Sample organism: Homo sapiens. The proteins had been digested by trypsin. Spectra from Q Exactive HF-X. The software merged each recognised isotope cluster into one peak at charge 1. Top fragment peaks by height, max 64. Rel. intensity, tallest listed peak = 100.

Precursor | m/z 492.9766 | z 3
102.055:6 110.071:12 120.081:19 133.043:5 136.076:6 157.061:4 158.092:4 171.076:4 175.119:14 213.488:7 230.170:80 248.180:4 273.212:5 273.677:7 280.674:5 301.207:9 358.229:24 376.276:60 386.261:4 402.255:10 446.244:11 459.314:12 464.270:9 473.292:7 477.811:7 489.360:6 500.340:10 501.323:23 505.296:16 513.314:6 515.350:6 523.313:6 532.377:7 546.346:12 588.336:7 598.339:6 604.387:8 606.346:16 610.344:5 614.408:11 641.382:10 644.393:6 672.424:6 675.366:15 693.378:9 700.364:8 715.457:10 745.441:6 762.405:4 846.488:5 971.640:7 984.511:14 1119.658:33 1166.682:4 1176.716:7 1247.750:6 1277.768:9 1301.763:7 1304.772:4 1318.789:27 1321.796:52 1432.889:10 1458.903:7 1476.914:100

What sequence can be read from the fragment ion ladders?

Taking the precursor at m/z 492.9766 with its charge of 3+, we get a neutral mass of 1475.908 Da.

y ladder, read from the C-terminal end, beginning with water plus a proton (19.018):
y1 376.276: +357.258 = K(+229.16)
y2 532.377: +156.101 = R
y ion 1176.716: +644.339 = a gap, left open
Remaining mass between the last y ion and MH+: 300.20 = A with the terminal +229.16

b ladder, read from the N-terminal end, beginning with a proton (1.007):
b1 301.207: +300.200 = A with the terminal +229.16
b2 402.255: +101.048 = T
b3 501.323: +99.068 = V
b4 614.408: +113.085 = L/I
b5 715.457: +101.049 = T

Between the cleavages of b 715.457 and y 532.377, by the precursor mass: 230.09 = a gap, perhaps E + T

Partial sequence: (tmt)-ATVLT[230.09 Da]RK(tmt). I and L are not distinguished.

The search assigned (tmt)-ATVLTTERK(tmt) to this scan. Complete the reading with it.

- TE: calculated 230.090, observed 230.09
Whole peptide: calculated 1475.908 Da, measured 1475.908.

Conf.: near certain, 99%
Fragment annotation: [(376.276, "y1"), (532.377, "y2"), (1176.716, "y8"), (301.207, "b1"), (402.255, "b2"), (501.323, "b3"), (614.408, "b4"), (715.457, "b5"), (515.350, "y2-NH3"), (644.393, "y3-NH3"), (745.441, "y4-NH3"), (846.488, "y5-NH3"), (273.212, "a1"), (1476.914, "precursor"), (102.055, "imm(E)"), (230.170, "cleaved tag")]